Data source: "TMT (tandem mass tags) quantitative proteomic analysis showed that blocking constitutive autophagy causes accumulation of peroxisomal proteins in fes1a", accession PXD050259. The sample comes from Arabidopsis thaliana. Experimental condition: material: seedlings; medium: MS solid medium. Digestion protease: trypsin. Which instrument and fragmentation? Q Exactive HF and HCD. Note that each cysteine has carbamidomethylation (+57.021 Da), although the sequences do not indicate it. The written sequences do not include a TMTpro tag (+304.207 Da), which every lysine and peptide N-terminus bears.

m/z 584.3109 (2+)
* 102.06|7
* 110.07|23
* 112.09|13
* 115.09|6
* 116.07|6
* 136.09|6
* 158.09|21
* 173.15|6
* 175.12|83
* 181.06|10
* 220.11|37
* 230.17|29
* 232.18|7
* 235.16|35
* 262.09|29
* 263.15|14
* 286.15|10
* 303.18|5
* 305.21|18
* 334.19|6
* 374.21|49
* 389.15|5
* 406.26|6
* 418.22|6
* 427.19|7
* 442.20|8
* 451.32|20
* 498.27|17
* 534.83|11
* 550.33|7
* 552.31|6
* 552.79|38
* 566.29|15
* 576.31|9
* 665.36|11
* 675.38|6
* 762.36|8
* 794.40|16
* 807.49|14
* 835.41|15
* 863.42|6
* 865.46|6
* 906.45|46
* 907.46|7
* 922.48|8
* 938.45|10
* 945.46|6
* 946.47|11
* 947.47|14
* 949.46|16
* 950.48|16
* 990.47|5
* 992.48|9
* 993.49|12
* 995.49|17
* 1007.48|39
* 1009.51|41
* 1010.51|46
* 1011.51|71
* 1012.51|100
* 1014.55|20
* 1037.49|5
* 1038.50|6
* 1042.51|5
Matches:
- TCVEAGAR: confident
Modified residues: only the fixed ones; Formula: C41[13C]7H83N13[15N]2O16S; Monoisotopic mass: 1166.6038 Da; Share of listed intensity explained: 23%; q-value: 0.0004; Order not shown by the fragments: G6-A7
Assigned peaks: 175.12 is y1, 303.18 is y3, 374.21 is y4, 762.36 is y7, 406.26 is b1, 566.29 is b2, 665.36 is b3, 794.40 is b4, 158.09 is y1-NH3, 286.15 is y3-NH3, 389.15 is int(CVE), 102.06 is E immonium, 112.09 is R-NH3 immonium, 305.21 is intact tag